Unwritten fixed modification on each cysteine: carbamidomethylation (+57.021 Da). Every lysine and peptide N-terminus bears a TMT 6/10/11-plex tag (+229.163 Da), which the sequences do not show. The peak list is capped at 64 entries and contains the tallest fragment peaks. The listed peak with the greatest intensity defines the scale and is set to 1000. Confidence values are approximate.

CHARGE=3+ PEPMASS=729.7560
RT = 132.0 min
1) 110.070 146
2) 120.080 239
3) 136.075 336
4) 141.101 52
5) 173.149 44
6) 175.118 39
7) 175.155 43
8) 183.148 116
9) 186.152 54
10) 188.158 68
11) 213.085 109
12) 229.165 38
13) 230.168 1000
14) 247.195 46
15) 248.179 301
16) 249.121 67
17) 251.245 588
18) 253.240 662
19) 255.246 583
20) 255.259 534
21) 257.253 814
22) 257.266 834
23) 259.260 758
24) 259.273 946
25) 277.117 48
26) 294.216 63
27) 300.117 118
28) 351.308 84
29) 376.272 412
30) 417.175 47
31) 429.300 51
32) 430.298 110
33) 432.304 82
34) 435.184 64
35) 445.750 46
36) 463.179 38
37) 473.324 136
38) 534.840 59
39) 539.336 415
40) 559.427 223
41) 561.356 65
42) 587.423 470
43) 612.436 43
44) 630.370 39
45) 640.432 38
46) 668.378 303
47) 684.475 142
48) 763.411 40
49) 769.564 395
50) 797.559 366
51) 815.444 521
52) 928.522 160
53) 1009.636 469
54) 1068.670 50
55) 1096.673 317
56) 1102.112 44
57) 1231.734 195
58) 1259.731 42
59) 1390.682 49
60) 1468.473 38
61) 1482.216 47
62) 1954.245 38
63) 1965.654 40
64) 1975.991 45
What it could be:
1. KPIPDSYLFEYK, 0.99
Mods: only the fixed ones | Chemical formula: C97[13C]12H166N17[15N]3O26 | Error: -6.1 ppm | Intensity explained: 44% | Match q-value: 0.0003 | Protein: Phosphatidylcholine transfer protein (MGAL_10B064444, A0A8B6DB69) | Taxon: Mytilus galloprovincialis | Observed mass: 2186.246 Da
Assigned peaks:
376.27  y1
539.34  y2
668.38  y3
815.44  y4
928.52  y5
587.42  b1
294.22  b1^2
684.48  b2
797.56  b3
1009.64  b5
1096.67  b6
1259.73  b7
630.37  b7^2
559.43  a1
769.56  a3
1068.67  a6
1231.73  a7
300.12  int. PDS
463.18  int. PDSY
120.08  imm. F
136.08  imm. Y
230.17  cleaved tag

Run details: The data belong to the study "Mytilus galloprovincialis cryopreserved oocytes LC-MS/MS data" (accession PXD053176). The biological material was derived from Mytilus galloprovincialis. Peptides were produced with trypsin as the protease. The peptides were measured on LTQ Orbitrap Elite.